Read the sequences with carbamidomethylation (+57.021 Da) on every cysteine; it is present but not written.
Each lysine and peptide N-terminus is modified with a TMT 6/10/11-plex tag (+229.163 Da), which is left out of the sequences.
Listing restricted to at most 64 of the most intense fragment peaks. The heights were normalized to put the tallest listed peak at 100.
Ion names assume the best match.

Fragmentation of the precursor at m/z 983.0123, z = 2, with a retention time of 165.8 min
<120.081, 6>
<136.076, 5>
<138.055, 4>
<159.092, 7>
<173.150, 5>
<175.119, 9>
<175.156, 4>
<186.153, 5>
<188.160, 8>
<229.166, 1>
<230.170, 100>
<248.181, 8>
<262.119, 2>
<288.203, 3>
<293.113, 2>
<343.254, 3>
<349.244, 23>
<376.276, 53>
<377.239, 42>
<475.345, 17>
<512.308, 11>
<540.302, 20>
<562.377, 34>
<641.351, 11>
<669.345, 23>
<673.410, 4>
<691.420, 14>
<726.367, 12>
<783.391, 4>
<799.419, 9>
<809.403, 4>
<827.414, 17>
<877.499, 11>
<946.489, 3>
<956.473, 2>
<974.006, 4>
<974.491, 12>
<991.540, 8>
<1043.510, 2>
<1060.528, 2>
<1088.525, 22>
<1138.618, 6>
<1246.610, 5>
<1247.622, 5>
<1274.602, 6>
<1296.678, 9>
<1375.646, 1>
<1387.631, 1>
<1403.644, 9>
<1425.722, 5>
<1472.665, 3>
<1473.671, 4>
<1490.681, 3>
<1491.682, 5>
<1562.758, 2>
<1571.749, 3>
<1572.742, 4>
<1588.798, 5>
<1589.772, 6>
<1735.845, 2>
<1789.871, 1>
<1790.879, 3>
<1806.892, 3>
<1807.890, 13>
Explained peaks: 376.276: y1, 475.345: y2, 562.377: y3, 691.420: y4, 877.499: y5, 991.540: y6, 1138.618: y7, 1296.678: y9, 1425.722: y10, 1588.798: y11, 377.239: b1, 540.302: b2, 669.345: b3, 726.367: b4, 827.414: b5, 974.491: b6, 1088.525: b7, 1274.602: b8, 1403.644: b9, 1490.681: b10, 673.410: y4-H2O, 809.403: b5-H2O, 956.473: b6-H2O, 1472.665: b10-H2O, 1571.749: b11-H2O, 349.244: a1, 512.308: a2, 641.351: a3, 799.419: a5, 946.489: a6, 1060.528: a7, 1246.610: a8, 1375.646: a9, 974.006: precursor-H2O²⁺, 262.119: int. FN, 293.113: int. YE, 120.081: imm. F, 136.076: imm. Y, 159.092: imm. W, 230.170: whole tag, 1247.622: a8 13C, 1473.671: b10-H2O 13C, 1491.682: b10 13C, 1572.742: b11-H2O 13C
Possible sequences:
1. FYEGTFNWESVK: 0.99
Elemental formula: C88[13C]8H135N17[15N]2O25
Theoretical neutral mass: 1964.0086 Da
Mass error: +0.8 ppm
Intensity explained: 87%
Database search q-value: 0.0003
Protein match: Rho GTPase-activating protein 18 (ARHGAP18, Q8N392)
Residues: 384-395
Measured neutral mass: 1964.010 Da

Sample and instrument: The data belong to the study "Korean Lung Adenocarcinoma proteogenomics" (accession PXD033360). Organism(s): Homo sapiens. Sample conditions: material: lung tissue; clinical group: never-smoker lung adenocarcinoma without EGFR or ALK alteration; extract: tryptic peptides, high-pH reversed-phase fraction, global proteome; fraction: 8. The peptides result from digestion with trypsin. Instrument and fragmentation method: Q Exactive, HCD.